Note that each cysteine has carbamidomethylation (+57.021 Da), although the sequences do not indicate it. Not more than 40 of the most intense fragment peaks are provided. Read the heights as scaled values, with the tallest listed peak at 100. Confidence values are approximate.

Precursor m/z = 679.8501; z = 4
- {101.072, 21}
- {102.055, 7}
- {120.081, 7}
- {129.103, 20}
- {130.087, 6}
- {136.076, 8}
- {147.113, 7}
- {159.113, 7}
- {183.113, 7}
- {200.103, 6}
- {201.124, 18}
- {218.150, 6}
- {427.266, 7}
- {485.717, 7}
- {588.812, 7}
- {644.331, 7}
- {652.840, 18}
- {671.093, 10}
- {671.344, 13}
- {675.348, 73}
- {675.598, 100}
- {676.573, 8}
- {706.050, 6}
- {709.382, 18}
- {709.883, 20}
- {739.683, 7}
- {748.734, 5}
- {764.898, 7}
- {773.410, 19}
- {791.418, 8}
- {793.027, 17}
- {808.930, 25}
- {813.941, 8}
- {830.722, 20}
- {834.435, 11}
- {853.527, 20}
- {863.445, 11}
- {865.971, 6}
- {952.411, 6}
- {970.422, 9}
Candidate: QSEQQRETLAQLQQEFQRAQAAK (confidence 0.99)
Mods: none
Formula: C113H186N38O40
Calculated mass: 2715.3689 Da
Precursor error: +0.9 ppm
Share of listed intensity explained: 76%
Protein's organism: Homo sapiens
Measured neutral mass: 2715.371 Da
Residues whose order the peaks leave open: R6-L9, Q14-A21
Ion assignments:
mz,ion
147.113,y1
218.150,y2
588.812,y10(2+)
652.840,y11(2+)
709.382,y12(2+)
773.410,y13(2+)
808.930,y14(2+)
706.050,y18(3+)
748.734,y19(3+)
791.418,y20(3+)
834.435,y21(3+)
863.445,y22(3+)
129.103,y1-H2O
130.087,y1-NH3
201.124,y2-NH3
644.331,y11-NH3(2+)
764.898,y13-NH3(2+)
970.422,b8-NH3
485.717,b8-NH3(2+)
101.072,a1
675.348,precursor-H2O(4+)
675.598,precursor-NH3(4+)
200.103,internal-AQ
102.055,Imm-E
120.081,Imm-F
709.883,y12(2+) iso1

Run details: Sample source (organism): Homo sapiens. Sample details: strain: K562; material: cytoplasmic fraction; extract: total protein; method: nanoLC-MS/MS Q Exactive Plus, data-dependent; fraction: unfractionated. The proteins were cleaved with trypsin. Spectra were acquired by HCD fragmentation.